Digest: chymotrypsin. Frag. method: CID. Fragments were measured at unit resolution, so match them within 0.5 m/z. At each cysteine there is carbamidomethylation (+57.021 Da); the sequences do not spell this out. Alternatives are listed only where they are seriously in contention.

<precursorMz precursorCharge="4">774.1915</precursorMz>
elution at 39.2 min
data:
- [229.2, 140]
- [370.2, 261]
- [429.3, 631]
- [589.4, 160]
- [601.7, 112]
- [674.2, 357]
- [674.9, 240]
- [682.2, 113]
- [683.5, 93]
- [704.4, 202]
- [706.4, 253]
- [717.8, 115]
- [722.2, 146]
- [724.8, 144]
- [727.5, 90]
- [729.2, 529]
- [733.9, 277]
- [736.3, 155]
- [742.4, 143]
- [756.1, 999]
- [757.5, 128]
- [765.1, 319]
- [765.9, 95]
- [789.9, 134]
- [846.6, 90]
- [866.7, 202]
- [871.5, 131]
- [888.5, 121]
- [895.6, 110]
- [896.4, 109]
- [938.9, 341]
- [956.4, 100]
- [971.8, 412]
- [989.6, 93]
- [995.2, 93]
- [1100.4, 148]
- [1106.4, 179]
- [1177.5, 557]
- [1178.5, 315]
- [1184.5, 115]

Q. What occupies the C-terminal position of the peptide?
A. The residue is tyrosine (Y).

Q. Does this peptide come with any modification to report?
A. Modifications to report: none.

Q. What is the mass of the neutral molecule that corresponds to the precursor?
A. 3092.737 Da, obtained as 4 × (m/z − 1.00728).

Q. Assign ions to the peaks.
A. y7 888.5; y15++ 866.7; y17++ 995.2; y19++ 1100.4; y19+++ 733.9; y20+++ 757.5; y21+++ 789.9; y23+++ 846.6; y26+++ 956.4; b4 429.3; b7 727.5; b9 895.6; b13++ 682.2; b21+++ 736.3; b26+++ 938.9; b27+++ 971.8; y21++ or y10-NH3 1184.5

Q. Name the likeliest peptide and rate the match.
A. {"KVSNKGLPAPIEKTISKTKGQPREPQVY": "99%"}